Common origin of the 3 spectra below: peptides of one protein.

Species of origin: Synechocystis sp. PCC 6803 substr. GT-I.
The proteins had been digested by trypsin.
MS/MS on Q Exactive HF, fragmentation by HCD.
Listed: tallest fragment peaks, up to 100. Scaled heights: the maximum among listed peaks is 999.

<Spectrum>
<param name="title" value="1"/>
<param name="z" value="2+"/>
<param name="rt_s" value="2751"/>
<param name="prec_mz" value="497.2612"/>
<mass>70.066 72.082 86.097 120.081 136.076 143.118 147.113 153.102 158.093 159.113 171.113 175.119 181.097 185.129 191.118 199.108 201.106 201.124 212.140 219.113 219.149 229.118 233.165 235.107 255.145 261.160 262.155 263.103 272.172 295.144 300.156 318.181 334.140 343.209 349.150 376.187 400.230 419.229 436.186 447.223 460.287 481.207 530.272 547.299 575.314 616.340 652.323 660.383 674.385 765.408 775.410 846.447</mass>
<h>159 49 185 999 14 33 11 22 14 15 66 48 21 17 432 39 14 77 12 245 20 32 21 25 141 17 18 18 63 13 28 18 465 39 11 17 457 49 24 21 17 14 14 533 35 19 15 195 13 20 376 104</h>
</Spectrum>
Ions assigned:
* 70.07 = P immonium
* 86.10 = L/I immonium
* 120.08 = F immonium
* 158.09 = y1-NH3
* 175.12 = y1
* 191.12 = a2
* 201.12 = internal-DL-CO
* 219.11 = b2
* 229.12 = internal-DL
* 233.17 = internal-LF-CO
* 255.15 = y2-NH3
* 261.16 = internal-LF
* 272.17 = y2
* 300.16 = internal-ADL
* 318.18 = internal-LFG
* 334.14 = b3
* 343.21 = y3
* 376.19 = internal-DLF
* 400.23 = y4
* 419.23 = a4
* 447.22 = b4
* 530.27 = y5-NH3
* 547.30 = y5
* 660.38 = y6
* 775.41 = y7
* 846.45 = y8
ID: FADLFGAPR (very high, 99%)

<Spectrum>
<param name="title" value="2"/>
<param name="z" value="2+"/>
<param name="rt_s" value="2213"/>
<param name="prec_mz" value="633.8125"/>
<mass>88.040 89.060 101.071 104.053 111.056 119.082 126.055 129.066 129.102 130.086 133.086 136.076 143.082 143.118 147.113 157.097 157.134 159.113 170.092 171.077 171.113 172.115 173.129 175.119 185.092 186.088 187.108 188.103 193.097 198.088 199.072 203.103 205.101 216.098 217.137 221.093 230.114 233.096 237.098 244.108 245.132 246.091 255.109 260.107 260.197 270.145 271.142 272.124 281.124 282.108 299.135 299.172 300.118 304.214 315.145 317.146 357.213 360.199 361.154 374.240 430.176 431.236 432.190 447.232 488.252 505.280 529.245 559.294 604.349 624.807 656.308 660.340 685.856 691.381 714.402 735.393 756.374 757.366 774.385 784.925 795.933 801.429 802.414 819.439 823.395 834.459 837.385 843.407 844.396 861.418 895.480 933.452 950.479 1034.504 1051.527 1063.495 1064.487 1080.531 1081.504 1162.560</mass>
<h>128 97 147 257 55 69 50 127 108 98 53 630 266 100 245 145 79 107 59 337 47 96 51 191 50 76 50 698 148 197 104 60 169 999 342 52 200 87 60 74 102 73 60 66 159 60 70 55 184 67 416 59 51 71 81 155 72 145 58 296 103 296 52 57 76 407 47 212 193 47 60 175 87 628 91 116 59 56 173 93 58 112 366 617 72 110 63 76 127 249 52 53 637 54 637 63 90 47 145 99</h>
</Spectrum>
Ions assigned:
* 101.07 = Q immonium
* 104.05 = M immonium
* 129.10 = y1-H2O
* 130.09 = y1-NH3
* 147.11 = y1
* 159.11 = internal-SV-CO
* 185.09 = internal-TT-H2O
* 187.11 = internal-SV
* 188.10 = a2
* 198.09 = b2-H2O
* 199.07 = b2-NH3
* 203.10 = internal-TT
* 205.10 = internal-TM-CO
* 216.10 = b2
* 233.10 = internal-TM
* 246.09 = internal-MN
* 260.11 = internal-MQ
* 260.20 = y2
* 299.14 = b3-H2O
* 300.12 = b3-NH3
* 317.15 = b3
* 357.21 = y3-NH3
* 361.15 = internal-TMQ
* 374.24 = y3
* 430.18 = b4-H2O
* 432.19 = internal-SVMN
* 488.25 = y4-NH3
* 505.28 = y4
* 604.35 = y5
* 624.81 = p-H2O^2
* 691.38 = y6
* 801.43 = y7-H2O
* 802.41 = y7-NH3
* 819.44 = y7
* 933.45 = y8-NH3
* 950.48 = y8
* 1034.50 = y9-NH3
* 1051.53 = y9
ID: NTTMQSVMNLK (very high, 99%)
Further peaks fit a co-eluting peptide: MLGQSSLVGYSNTQAANR/3 at m/z 632.98, with y1 175.12, b2 245.13, y3 360.20, y4 431.24, y5 559.29, y6 660.34, y7 774.39, y8 861.42, y10 1081.50

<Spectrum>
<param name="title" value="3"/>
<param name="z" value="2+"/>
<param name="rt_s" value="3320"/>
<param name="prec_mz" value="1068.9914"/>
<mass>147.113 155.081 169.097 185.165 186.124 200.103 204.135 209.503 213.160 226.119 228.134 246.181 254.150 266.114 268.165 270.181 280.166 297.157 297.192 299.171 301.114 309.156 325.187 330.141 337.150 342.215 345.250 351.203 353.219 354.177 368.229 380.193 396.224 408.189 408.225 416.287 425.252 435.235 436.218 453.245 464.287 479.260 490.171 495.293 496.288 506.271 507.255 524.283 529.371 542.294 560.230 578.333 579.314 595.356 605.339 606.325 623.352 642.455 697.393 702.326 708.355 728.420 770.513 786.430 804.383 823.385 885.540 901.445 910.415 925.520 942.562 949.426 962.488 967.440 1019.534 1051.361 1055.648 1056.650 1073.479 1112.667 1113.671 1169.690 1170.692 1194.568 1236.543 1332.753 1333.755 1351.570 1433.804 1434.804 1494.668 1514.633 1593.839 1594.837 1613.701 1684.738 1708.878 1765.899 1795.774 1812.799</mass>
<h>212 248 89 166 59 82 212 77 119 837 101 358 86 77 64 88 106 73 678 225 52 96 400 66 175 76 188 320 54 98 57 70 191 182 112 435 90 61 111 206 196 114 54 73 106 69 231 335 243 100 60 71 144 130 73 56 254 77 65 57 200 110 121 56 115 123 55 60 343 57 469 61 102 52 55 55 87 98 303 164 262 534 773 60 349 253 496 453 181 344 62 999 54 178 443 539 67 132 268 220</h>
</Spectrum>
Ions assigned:
* 147.11 = y1
* 155.08 = b2
* 169.10 = internal-PA
* 186.12 = y2-H2O
* 200.10 = internal-QA
* 204.14 = y2
* 226.12 = b3
* 228.13 = internal-VQ
* 268.17 = internal-PAV
* 297.19 = a4
* 299.17 = internal-AVQ
* 325.19 = b4
* 351.20 = y3
* 396.22 = internal-PAVQ
* 425.25 = a5
* 435.24 = b5-H2O
* 436.22 = b5-NH3
* 453.25 = b5
* 464.29 = y4
* 496.29 = a6
* 506.27 = b6-H2O
* 507.26 = b6-NH3
* 524.28 = b6
* 579.31 = y5
* 595.36 = a7
* 605.34 = b7-H2O
* 606.33 = b7-NH3
* 623.35 = b7
* 708.36 = y6
* 823.39 = y7
* 901.45 = b9
* 910.42 = y8
* 1073.48 = y9
* 1236.54 = y10
* 1351.57 = y11
* 1514.63 = y12
* 1613.70 = y13
* 1684.74 = y14
* 1795.77 = y15-NH3
* 1812.80 = y15
ID: GPAVQAVYDYYSDEDLFGK (very high, 99%)
Further peaks fit a co-eluting peptide: VLGTGNC[Carbamidomethyl]TYGGIGDQIIAVVK/2 at m/z 1068.06, with b2 213.16, y2 246.18, b3 270.18, y3 345.25, y4 416.29, y5 529.37, b6 542.29, y6 642.46, b7 702.33, y7 770.51, y8 885.54, y9 942.56, y10 1055.65, y11 1112.67, y12 1169.69, y13 1332.75, y14 1433.80, y15 1593.84

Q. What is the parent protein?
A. Uncharacterized protein sll1178 (sll1178, P74178).

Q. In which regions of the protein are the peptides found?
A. FADLFGAPR (256-264), GPAVQAVYDYYSDEDLFGK (387-405), NTTMQSVMNLK (441-451).

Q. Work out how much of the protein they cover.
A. 39 of 615 amino acid residues (6%).